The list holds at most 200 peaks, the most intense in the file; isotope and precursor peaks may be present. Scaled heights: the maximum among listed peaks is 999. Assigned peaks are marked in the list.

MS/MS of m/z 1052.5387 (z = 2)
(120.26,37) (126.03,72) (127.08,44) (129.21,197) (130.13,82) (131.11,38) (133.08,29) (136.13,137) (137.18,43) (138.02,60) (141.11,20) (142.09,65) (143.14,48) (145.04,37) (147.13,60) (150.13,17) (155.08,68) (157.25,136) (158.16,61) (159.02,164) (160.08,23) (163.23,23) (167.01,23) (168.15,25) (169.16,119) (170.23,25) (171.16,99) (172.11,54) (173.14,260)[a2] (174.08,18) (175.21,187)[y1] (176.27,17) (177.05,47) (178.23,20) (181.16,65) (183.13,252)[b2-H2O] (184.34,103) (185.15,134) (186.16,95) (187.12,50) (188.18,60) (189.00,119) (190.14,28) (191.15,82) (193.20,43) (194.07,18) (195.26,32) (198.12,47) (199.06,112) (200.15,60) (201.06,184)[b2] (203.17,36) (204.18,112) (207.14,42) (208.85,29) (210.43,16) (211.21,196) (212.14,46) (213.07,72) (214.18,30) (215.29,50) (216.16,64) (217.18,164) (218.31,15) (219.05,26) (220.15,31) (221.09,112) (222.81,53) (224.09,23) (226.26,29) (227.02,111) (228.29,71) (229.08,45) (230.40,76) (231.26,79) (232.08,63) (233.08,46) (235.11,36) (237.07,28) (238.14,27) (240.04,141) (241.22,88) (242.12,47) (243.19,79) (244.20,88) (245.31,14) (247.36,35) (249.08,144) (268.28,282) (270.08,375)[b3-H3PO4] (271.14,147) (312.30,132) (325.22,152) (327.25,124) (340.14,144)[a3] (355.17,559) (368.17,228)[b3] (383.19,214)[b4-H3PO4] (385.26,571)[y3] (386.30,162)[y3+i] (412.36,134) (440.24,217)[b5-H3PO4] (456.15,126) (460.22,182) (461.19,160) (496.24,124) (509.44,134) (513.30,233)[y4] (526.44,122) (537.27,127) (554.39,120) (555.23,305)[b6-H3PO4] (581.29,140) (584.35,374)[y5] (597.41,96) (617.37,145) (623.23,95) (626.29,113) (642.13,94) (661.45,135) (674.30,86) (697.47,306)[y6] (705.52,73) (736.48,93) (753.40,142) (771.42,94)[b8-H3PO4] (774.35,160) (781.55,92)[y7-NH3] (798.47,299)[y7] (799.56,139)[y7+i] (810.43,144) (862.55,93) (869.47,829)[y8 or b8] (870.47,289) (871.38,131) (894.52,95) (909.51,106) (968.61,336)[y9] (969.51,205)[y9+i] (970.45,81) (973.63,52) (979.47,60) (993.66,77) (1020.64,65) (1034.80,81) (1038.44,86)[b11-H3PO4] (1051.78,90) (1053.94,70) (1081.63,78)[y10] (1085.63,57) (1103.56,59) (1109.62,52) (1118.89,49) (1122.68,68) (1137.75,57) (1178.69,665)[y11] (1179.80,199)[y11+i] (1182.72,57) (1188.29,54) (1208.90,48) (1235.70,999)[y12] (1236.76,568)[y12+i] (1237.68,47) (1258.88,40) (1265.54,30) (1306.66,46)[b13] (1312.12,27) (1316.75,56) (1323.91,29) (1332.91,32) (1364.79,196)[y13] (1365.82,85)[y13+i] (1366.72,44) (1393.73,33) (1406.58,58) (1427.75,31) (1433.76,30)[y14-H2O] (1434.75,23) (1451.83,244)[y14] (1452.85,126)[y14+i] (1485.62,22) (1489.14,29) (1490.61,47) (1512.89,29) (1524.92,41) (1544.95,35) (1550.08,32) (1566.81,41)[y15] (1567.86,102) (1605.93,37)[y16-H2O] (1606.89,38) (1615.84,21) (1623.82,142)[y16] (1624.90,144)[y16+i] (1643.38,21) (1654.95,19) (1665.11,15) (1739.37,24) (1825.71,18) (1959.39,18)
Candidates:
- SIS[Phospho]LGDSEGPIVATLAQPLR, probability 80%
- S[Phospho]ISLGDSEGPIVATLAQPLR, probability 15%
The site of the modification is ambiguous.
Organism: Homo sapiens | Observed mass: 2103.063 Da

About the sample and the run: Sample species: Homo sapiens. Experimental condition: strain: U2OS; material: whole cell extract; treatment: paclitaxel (mitotic arrest); dose: 1 µg/ml; time: 18 h; extract: anti-GFP affinity purification, on-bead digest. The digest was prepared with trypsin. Which instrument? Orbitrap Fusion. MS2 resolution: low (0.5 m/z tolerance).